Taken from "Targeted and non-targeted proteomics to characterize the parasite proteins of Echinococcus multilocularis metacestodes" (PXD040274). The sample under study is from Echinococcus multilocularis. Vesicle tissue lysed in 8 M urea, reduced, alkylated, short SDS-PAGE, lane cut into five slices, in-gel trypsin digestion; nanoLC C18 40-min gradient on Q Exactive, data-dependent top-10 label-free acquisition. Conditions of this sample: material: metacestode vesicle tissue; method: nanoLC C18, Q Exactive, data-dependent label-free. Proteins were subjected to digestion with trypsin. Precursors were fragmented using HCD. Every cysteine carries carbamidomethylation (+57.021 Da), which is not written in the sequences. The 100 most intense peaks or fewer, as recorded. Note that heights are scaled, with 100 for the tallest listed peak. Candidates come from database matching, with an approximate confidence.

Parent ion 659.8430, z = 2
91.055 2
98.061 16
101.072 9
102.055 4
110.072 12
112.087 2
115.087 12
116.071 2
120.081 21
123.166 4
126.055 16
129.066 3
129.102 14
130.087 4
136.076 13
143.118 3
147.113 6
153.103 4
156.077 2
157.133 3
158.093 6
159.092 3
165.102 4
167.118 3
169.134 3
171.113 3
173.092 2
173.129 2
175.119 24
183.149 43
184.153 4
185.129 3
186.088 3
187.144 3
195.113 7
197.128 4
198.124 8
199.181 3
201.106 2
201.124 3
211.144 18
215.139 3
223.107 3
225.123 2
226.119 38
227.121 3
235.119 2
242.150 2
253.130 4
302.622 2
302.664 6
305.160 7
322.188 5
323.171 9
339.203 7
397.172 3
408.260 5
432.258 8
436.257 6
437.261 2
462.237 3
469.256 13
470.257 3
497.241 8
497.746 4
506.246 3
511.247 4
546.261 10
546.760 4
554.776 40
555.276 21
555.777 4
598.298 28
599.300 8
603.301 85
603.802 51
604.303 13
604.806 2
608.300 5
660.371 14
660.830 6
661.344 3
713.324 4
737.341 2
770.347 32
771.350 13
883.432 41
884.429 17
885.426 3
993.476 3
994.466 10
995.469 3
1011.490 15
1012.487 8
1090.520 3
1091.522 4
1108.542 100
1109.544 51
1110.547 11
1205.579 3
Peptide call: IPPQLGDEFFR (0.99)
Modifications: none
Calculated mass: 1317.6717 Da
Precursor error: -0.2 ppm
Protein: Large ribosomal subunit protein eL6 (EmuJ_000446300, A0A068XXS3)
Protein positions: 161-171
Organism: Echinococcus multilocularis
Fragment ions: 175.119 (y1); 322.188 (y2); 469.256 (y3); 598.298 (y4); 713.324 (y5); 770.347 (y6); 883.432 (y7); 1011.490 (y8); 506.246 (y8^2); 1108.542 (y9); 554.776 (y9^2); 603.301 (y10^2); 211.144 (b2); 436.257 (b4); 158.093 (y1-17); 305.160 (y2-17); 993.476 (y8-18); 994.466 (y8-17); 497.241 (y8-18^2); 1091.522 (y9-17); 546.261 (y9-17^2); 183.149 (a2); 408.260 (a4); 143.118 (int. LG-28); 167.118 (int. PP-28); 171.113 (int. LG); 195.113 (int. PP); 198.124 (int. PQ-28); 226.119 (int. PQ); 242.150 (int. QL); 323.171 (int. PPQ); 339.203 (int. PQL); 608.300 (int. PPQLGD); 101.072 (Imm-Q); 102.055 (Imm-E); 112.087 (Imm-R-17); 120.081 (Imm-F); 184.153 (a2 M+1); 227.121 (int. PQ M+1); 437.261 (b4 M+1); 470.257 (y3 M+1); 497.746 (y8-18^2 M+1); 546.760 (y9-17^2 M+1); 555.276 (y9^2 M+1); 555.777 (y9^2 M+2); 599.300 (y4 M+1); 603.802 (y10^2 M+1); 604.303 (y10^2 M+2); 604.806 (y10^2 M+3); 771.350 (y6 M+1); 884.429 (y7 M+1); 885.426 (y7 M+2); 995.469 (y8-17 M+1); 1012.487 (y8 M+1); 1109.544 (y9 M+1); 1110.547 (y9 M+2)